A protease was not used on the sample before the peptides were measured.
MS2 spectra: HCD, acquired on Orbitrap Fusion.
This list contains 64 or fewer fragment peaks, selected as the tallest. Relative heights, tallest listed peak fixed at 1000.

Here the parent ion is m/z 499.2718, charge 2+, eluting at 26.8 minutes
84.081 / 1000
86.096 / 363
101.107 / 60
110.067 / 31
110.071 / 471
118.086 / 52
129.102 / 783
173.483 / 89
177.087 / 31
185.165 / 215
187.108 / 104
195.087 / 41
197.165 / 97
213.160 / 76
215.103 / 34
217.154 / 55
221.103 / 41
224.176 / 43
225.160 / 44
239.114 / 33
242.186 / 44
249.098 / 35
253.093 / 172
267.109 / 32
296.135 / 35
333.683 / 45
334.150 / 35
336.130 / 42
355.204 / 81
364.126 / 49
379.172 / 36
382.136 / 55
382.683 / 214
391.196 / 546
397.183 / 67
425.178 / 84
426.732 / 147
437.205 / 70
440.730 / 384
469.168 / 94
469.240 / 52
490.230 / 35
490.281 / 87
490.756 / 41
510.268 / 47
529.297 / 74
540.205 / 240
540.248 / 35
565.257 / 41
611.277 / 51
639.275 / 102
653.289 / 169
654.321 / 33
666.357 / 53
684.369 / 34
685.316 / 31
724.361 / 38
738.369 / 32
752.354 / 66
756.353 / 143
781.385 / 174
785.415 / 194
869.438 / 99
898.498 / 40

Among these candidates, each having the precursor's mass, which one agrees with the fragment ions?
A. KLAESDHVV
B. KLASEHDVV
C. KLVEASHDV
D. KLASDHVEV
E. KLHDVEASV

KLASEHDVV, choice B.

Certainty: 0.99
Fragment annotation: 118.086 = y1+, 217.154 = y2+, 469.240 = y4+, 685.316 = y6+, 756.353 = y7+, 869.438 = y8+, 242.186 = b2+, 529.297 = b5+, 666.357 = b6+, 333.683 = b6++, 781.385 = b7+, 391.196 = b7++, 440.730 = b8++, 224.176 = b2-H2O+, 225.160 = b2-NH3+, 382.683 = b7-NH3++, 101.107 = a1+, 490.756 = parent-NH3++, 364.126 = int. EHD-H2O, 382.136 = int. EHD, 425.178 = int. ASEH, 469.168 = int. SEHD, 84.081 = imm(K-NH3), 86.096 = imm(L/I), 110.071 = imm(H)